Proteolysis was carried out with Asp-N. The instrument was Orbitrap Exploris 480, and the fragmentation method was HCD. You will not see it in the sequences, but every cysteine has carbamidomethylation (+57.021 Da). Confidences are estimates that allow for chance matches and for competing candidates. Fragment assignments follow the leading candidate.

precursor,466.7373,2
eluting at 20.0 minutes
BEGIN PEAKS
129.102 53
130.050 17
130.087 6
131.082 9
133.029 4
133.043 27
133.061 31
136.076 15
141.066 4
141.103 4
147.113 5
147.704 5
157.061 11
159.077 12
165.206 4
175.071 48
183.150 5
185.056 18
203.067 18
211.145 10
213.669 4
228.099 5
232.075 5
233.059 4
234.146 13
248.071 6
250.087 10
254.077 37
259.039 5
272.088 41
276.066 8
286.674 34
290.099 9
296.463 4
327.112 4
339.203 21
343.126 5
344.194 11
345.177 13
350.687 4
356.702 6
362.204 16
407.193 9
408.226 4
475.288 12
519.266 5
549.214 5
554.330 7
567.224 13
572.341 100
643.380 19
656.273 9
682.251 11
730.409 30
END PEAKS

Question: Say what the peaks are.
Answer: 129.102 y_1-18 | 130.087 y_1-17 | 131.082 internal SA-28 | 141.066 internal SA-18 | 147.113 y_1 | 159.077 internal SA | 175.071 a_2 | 183.150 internal PL-28 | 185.056 b_2-18 | 203.067 b_2 | 211.145 internal PL | 234.146 y_2 | 272.088 b_3-18 | 286.674 y_5^2 | 290.099 b_3 | 339.203 internal PLQ | 343.126 b_4-18 | 344.194 y_3-18 | 345.177 y_3-17 | 356.702 y_7-18^2 | 362.204 y_3 | 475.288 y_4 | 554.330 y_5-18 | 572.341 y_5 | 643.380 y_6 | 730.409 y_7

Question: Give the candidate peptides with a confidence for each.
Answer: DSSAPLQSK, probability 99%